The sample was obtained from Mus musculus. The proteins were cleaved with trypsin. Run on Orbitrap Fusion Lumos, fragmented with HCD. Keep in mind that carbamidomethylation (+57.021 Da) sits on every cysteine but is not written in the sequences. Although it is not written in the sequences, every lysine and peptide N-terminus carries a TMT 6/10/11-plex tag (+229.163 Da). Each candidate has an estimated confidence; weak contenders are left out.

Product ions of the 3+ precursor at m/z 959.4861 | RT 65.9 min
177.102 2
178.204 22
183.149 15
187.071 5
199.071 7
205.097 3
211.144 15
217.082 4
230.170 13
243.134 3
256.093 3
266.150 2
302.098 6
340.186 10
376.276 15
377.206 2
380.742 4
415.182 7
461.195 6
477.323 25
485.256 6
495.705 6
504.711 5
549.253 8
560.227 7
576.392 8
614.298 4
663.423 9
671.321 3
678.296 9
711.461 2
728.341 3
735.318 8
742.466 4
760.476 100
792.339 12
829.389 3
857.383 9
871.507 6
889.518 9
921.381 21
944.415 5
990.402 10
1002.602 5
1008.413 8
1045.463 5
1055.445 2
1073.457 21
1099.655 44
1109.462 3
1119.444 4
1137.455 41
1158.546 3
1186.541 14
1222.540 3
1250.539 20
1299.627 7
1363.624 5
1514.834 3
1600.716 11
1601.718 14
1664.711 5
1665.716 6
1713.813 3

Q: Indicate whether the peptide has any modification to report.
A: Yes, record oxidation on M1.

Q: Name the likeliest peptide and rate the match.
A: M[Oxidation]GDEGGESELLGEDLPLEPSVTK (confidence 99%)

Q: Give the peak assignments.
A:
376.276: y1
477.323: y2
576.392: y3
663.423: y4
760.476: y5
380.742: y5++
889.518: y6
1002.602: y7
1099.655: y8
377.206: b1
549.253: b3
678.296: b4
735.318: b5
792.339: b6
921.381: b7
1008.413: b8
1137.455: b9
1250.539: b10
1363.624: b11
1664.711: b14
742.466: y5-H2O
871.507: y6-H2O
485.256: b3-CH4SO
614.298: b4-CH4SO
671.321: b5-CH4SO
728.341: b6-CH4SO
857.383: b7-CH4SO
944.415: b8-CH4SO
990.402: b8-H2O
1073.457: b9-CH4SO
1119.444: b9-H2O
1186.541: b10-CH4SO
1299.627: b11-CH4SO
1600.716: b14-CH4SO
1109.462: a9
1222.540: a10
183.149: internal LP-CO
187.071: internal EG
199.071: internal ES-H2O
211.144: internal LP
217.082: internal ES
243.134: internal EL
302.098: internal GDE
340.186: internal PLE
415.182: internal LGED
230.170: cleaved tag
1601.718: b14-CH4SO isotope
1665.716: b14 isotope

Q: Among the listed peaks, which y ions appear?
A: y1, y2, y3, y4, y5, y6, y7 and y8.

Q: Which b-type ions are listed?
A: b1, b3, b4, b5, b6, b7, b8, b9, b10, b11 and b14.